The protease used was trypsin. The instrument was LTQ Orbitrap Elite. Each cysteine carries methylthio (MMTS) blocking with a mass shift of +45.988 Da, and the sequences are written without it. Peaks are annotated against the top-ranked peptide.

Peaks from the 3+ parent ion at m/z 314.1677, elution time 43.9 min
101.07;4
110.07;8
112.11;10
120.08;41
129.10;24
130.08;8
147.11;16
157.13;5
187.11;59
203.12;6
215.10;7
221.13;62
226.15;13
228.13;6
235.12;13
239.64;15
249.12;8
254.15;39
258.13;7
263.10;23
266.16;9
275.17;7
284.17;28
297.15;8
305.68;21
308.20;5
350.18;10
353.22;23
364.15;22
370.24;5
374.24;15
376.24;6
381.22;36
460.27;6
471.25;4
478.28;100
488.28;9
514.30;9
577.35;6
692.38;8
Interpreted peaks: 110.07 [H immonium], 120.08 [F immonium], 129.10 [y1-H2O], 147.11 [y1], 221.13 [a2], 239.64 [y4^2], 249.12 [b2], 263.10 [internal-FD], 266.16 [y2-H2O], 284.17 [y2], 364.15 [b3], 381.22 [y3], 460.27 [y4-H2O], 478.28 [y4], 577.35 [y5], 692.38 [y6]
Proposed peptide: TFDVPPHK (prob. 0.99)
PTMs: none; Formula: C44H65N11O12; Theoretical neutral mass: 939.4814 Da; Precursor mass error: -0.2 ppm; Cleavages seen: 6 of 7; Order taken from the database: T1-F2